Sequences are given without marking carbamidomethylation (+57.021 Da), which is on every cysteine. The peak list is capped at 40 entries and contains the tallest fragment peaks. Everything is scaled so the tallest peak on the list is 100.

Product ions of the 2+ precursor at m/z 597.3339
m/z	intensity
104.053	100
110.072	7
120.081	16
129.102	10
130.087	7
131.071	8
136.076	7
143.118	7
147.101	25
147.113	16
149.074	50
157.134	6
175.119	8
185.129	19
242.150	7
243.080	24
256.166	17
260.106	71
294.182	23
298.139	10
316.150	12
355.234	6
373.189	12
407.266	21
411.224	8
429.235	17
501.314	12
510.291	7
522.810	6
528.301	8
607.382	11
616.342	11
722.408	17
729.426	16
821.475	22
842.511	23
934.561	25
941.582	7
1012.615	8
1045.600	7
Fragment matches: 147.113 = y1; 294.182 = y2; 407.266 = y3; 607.382 = y5; 722.408 = y6; 821.475 = y7; 934.561 = y8; 260.106 = b2; 373.189 = b3; 129.102 = y1-H2O; 130.087 = y1-NH3; 1045.600 = y9-NH3; 522.810 = y9-H2O++; 243.080 = b2-NH3; 242.150 = int(QL); 298.139 = int(VDT-H2O); 316.150 = int(VDT); 429.235 = int(LVDT); 104.053 = Imm-M; 120.081 = Imm-F
Proposed sequence: MQLVDTVLFK
Certainty: 0.99
Molecular formula: C55H92N12O15S; Mass error: +0.6 ppm; Cleavages seen: 7 of 9; From protein: Flagellar associated protein (CHLRE_05g245701v5, A0A2K3DS96); Protein positions: 24-33; Taxon: Chlamydomonas reinhardtii; Neutral mass: 1192.653 Da; Order not shown by the fragments: M1-Q2, T6-V7

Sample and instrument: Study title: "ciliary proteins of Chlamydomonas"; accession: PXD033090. Organism: Chlamydomonas reinhardtii. Experimental condition: strain: 21gr (CC-1690, mt+); genotype: wild type; material: cilia. The protease used was trypsin. Fragment spectra were generated by HCD and measured on Q Exactive HF.